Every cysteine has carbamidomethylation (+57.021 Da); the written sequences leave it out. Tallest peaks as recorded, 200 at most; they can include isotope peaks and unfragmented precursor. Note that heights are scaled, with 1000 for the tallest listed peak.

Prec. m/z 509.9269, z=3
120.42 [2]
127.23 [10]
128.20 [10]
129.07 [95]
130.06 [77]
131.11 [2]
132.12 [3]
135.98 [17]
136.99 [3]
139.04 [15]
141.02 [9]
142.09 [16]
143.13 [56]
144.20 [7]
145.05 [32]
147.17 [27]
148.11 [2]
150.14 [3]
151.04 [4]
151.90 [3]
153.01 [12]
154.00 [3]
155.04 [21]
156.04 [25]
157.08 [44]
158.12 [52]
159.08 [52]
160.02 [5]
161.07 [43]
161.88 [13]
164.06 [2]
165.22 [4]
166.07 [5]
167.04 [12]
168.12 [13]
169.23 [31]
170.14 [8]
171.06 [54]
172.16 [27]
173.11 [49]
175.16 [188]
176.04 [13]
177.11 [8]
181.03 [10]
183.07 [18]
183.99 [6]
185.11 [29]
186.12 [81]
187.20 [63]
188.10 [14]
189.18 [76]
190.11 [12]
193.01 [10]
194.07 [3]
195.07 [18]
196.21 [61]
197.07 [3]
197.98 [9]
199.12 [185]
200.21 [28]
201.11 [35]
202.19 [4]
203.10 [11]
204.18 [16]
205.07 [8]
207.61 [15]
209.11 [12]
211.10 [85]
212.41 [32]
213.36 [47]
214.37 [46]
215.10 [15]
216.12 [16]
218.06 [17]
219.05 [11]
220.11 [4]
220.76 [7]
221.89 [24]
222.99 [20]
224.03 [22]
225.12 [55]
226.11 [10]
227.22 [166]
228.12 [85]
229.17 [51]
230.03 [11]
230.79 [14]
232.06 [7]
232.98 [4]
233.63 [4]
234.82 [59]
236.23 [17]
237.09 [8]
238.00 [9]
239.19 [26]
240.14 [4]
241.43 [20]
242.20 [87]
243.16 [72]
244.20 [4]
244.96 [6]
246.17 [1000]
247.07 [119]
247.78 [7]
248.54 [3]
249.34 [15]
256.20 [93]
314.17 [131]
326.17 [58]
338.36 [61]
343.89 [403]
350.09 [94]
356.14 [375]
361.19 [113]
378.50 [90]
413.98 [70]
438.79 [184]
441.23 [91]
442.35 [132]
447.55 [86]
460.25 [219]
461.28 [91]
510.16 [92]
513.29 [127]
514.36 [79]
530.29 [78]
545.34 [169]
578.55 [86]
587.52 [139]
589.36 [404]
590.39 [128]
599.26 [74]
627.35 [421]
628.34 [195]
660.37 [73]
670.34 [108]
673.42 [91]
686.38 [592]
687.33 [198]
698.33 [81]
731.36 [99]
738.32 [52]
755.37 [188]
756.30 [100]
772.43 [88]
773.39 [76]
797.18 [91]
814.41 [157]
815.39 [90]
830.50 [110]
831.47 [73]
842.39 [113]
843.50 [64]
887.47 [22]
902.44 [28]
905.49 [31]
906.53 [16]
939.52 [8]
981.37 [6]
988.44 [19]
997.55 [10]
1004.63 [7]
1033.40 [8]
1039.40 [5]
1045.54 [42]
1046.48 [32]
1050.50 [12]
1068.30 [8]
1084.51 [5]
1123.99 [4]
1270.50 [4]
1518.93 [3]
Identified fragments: 129.07: a1 or b2^2; 157.08: y1-H2O; 158.12: y1-NH3; 175.16: y1; 239.19: b2-NH3; 246.17: y2; 256.20: b2; 314.17: b5^2; 343.89: y6^2; 361.19: y3; 378.50: b7^2 or y7-H2O^2; 460.25: y4; 461.28: y4 isotope; 513.29: b4; 589.36: y5; 590.39: y5 isotope; 627.35: b5; 628.34: b5 isotope; 686.38: y6; 687.33: y6 isotope; 698.33: b6; 755.37: b7; 756.30: b7 isotope; 830.50: y8; 831.47: y8 isotope; 842.39: b8; 843.50: b8 isotope
Rank 1: RVWANAGSPEVDAR
Match confidence: 0.99
Mods: none
Chemical formula: C65H102N22O21
Matched intensity: 48%
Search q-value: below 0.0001
Species: Mycolicibacterium smegmatis
Observed mass: 1526.759 Da
Order not shown by the fragments: R1-V2, W3-A4

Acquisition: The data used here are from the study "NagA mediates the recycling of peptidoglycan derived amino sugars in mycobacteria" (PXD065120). Sample origin: Mycolicibacterium smegmatis. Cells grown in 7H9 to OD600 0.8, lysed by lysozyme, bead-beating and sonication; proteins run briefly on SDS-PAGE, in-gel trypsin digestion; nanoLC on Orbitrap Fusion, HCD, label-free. Conditions of this sample: material: whole cells; medium: Middlebrook 7H9; time: mid-exponential phase (OD600 0.8); genotype: nagA deletion mutant. Protein digestion was performed with trypsin. Measured on Orbitrap Fusion. MS2 resolution: low (0.5 m/z tolerance).